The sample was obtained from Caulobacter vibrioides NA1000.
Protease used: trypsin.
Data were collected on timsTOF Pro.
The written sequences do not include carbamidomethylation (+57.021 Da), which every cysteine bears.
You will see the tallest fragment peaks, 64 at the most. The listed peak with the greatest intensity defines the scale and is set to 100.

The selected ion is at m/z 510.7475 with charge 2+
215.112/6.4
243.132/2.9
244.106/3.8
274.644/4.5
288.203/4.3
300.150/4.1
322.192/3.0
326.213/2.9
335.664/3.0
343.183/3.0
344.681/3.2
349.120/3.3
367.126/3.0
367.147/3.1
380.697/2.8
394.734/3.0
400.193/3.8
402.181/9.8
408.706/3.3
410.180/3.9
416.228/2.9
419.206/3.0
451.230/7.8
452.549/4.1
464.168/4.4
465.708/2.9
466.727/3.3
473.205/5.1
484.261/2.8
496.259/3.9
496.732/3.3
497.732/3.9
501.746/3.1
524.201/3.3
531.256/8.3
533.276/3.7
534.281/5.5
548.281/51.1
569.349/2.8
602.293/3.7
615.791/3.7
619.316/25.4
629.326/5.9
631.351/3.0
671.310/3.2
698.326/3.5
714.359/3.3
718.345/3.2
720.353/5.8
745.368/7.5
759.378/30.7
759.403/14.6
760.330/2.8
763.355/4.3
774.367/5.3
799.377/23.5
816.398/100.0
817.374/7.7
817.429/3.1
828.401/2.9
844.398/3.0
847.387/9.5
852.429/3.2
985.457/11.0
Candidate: GFGAS[-18.0106]APFER - fairly confident
Modifications: dehydration on S5
Chemical formula: C47H65N13O13
Calculated mass: 1019.4825 Da
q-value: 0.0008
Protein match: Transketolase (CCNA_03735, A0A0H3CFS6)
Taxon: Caulobacter vibrioides
Marked peaks: y8 at 816.398, y4 at 548.281, y7 at 759.378, y5 at 619.316, y8-NH3 at 799.377, b5 at 402.181, y4-NH3 at 531.256, y3 at 451.230, b6 at 473.205, y8-NH3²⁺ at 400.193, b3-H2O at 244.106, y5-NH3 at 602.293, y8²⁺ at 408.706, y6²⁺ at 344.681, y6-NH3 at 671.310, p-H2O²⁺ at 501.746, y6-H2O²⁺ at 335.664